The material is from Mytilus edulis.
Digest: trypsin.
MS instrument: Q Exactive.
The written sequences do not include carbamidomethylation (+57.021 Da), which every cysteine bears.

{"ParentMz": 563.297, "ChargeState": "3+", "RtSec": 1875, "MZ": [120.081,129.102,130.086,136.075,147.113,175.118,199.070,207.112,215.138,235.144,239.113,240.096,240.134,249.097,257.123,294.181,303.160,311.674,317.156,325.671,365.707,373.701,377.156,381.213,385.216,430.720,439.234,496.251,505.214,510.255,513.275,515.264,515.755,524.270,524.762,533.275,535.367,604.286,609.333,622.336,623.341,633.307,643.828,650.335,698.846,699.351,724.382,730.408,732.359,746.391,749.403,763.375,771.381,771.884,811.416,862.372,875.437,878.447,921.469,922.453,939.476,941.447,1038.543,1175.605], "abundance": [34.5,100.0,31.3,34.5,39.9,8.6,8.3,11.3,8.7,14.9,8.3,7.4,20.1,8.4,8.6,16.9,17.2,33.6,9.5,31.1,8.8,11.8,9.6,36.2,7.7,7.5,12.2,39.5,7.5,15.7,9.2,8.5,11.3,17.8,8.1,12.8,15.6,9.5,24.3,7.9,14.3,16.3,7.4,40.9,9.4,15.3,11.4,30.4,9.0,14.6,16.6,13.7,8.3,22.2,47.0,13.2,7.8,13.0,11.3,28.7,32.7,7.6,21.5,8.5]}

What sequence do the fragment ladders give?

The precursor appears at m/z 563.297 with charge 3+; its neutral mass is 1686.869 Da.

The y ladder begins at 19.018 (water plus a proton) and is read from the C-terminus:
y1 147.113: +128.095 = K
y2 294.181: +147.068 = F
y3 381.213: +87.032 = S
y4 510.255: +129.042 = E
y5 623.341: +113.086 = L/I
y6 724.382: +101.041 = T
y7 811.416: +87.034 = S
y8 939.476: +128.060 = Q
y9 1038.543: +99.067 = V
y10 1175.605: +137.062 = H
MH+ exceeds the last y ion by 512.27, corresponding to residues not identified by this step

From the N-terminus, the b series, with one proton (1.007) as its origin:
b(n) 385.216: +384.209 = residues not identified by this step
b(n) 513.275: +128.059 = Q
b(n) 650.335: +137.060 = H
b(n) 749.403: +99.068 = V

These steps get as far as [gap 384.209]QHVQSTLESFK, leaving the gaps open. I and L are not distinguished.

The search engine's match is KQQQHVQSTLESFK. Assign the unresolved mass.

Gap 384.209 -> KQQ (384.212)
The whole peptide comes to 1686.869 Da, against 1686.869 measured.

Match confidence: very high, 99%
Labelled peaks:
mz,ion
120.081,b2-H2O^2
129.102,y1-H2O
130.086,y1-NH3
147.113,y1
215.138,int. TL
240.134,b2-NH3
257.123,int. QQ
294.181,y2
317.156,b5-NH3^2
325.671,b5^2
381.213,y3
385.216,b3
430.720,b7-NH3^2
439.234,b7^2
496.251,b4-NH3
510.255,y4
513.275,b4
524.270,b9-H2O^2
524.762,b9-NH3^2
533.275,b9^2
622.336,a5
623.341,y5
633.307,b5-NH3
650.335,b5
724.382,y6
749.403,b6
771.381,b13^2
771.884,y13-NH3^2
811.416,y7
921.469,y8-H2O
922.453,y8-NH3
939.476,y8
1038.543,y9
1175.605,y10